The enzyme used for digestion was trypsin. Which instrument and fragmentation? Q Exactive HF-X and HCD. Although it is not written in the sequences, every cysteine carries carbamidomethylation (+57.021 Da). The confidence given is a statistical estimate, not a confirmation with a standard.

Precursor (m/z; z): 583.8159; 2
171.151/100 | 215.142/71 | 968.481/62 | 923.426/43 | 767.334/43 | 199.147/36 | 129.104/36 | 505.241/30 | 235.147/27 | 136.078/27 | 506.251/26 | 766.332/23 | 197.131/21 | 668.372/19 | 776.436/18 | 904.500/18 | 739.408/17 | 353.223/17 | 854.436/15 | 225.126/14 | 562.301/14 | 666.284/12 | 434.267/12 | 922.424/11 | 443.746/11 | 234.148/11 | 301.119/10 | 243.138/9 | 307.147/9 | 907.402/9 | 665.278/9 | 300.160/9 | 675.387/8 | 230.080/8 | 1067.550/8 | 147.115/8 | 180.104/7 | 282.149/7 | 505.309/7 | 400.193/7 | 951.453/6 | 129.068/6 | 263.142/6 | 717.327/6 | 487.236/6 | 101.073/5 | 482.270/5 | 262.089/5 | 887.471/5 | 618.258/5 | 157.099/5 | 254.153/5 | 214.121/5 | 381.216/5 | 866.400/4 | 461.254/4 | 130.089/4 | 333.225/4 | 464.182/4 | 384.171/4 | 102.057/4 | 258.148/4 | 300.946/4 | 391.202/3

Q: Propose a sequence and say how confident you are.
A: VVNDAYATVSK (0.99)

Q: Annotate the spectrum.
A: 129.10 = y1-H2O, 130.09 = y1-NH3, 136.08 = immonium Y, 147.12 = y1, 171.15 = a2, 199.15 = b2, 234.15 = y2, 301.12 = int. NDA, 434.27 = y4, 464.18 = int. NDAY, 505.31 = y5, 668.37 = y6, 739.41 = y7, 854.44 = y8, 951.45 = y9-NH3, 968.48 = y9, 1067.55 = y10
Probable co-eluting peptide: YVQTLTQTGR (2+, m/z 583.82): 263.14 = b2, 391.20 = b3, 461.25 = y4, 562.30 = y5, 675.39 = y6, 776.44 = y7, 904.50 = y8